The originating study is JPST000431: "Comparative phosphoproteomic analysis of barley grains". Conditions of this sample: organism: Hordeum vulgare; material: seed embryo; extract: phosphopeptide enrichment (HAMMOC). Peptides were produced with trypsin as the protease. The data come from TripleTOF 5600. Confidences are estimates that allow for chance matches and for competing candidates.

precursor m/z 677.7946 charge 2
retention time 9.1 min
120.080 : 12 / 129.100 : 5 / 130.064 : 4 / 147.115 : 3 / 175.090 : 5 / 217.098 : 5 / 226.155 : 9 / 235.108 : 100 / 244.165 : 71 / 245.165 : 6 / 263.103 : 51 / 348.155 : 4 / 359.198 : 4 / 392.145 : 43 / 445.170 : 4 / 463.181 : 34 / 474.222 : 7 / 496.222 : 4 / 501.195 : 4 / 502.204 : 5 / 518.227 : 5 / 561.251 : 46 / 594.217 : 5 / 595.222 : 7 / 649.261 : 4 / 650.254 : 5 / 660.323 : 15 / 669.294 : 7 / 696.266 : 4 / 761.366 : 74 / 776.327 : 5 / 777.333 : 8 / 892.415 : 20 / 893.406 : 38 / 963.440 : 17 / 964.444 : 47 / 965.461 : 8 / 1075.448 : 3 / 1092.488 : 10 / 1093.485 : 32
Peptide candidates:
1. DFEAMTVSDDPK | 0.99
Mods: none; Molecular formula: C57H87N13O23S; Mass error: -0.9 ppm; Bond coverage: 10 of 11; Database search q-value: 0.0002; Observed mass: 1353.575 Da; Stretches of unproven order: D1-F2
Identified fragments: imm. F at 120.080, y1 at 147.115, y2-H2O at 226.155, a2 at 235.108, y2 at 244.165, y2 isotope at 245.165, b2 at 263.103, int FEA at 348.155, y3 at 359.198, b3 at 392.145, b4-H2O at 445.170, b4 at 463.181, y4 at 474.222, y5 at 561.251, b5 at 594.217, y6 at 660.323, precursor-NH3 2+ at 669.294, y7 at 761.366, b7-H2O at 776.327, y8 at 892.415, y9 at 963.440, y10-NH3 at 1075.448, y10 at 1092.488